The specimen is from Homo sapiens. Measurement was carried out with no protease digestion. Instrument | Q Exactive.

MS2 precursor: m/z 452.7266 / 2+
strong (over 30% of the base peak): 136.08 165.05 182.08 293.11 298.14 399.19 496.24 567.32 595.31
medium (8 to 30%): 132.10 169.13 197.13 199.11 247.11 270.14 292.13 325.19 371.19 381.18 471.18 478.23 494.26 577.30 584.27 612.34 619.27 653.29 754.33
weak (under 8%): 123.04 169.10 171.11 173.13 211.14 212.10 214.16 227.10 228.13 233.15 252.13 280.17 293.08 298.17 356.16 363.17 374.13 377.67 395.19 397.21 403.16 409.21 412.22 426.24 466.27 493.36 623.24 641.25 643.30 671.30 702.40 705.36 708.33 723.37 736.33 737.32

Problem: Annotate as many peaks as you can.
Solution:
mz,ion
182.08,y1 +Y
409.21,y3 +VQ
199.11,b2 +TP
270.14,b3 +A
399.19,b4 +E
496.24,b5 +P
595.31,b6 +V
723.37,b7 +Q
292.13,y2-H2O
293.11,y2-NH3
252.13,b3-H2O
381.18,b4-H2O
478.23,b5-H2O
577.30,b6-H2O
705.36,b7-H2O
171.11,a2
371.19,a4
567.32,a6
169.10,int. PA
169.13,int. PV-CO
197.13,int. PV
227.10,int. EP
228.13,int. VQ
298.14,int. PAE
325.19,int. PVQ
395.19,int. PAEP
397.21,int. AEPV
494.26,int. PAEPV
136.08,Y immonium

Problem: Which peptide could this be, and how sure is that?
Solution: TPAEPVQY (0.99)

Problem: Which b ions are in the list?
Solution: b2, b3, b4, b5, b6 and b7.

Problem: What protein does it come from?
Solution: Nuclear transcription factor Y subunit gamma (NFYC, Q13952), residues 137 to 144.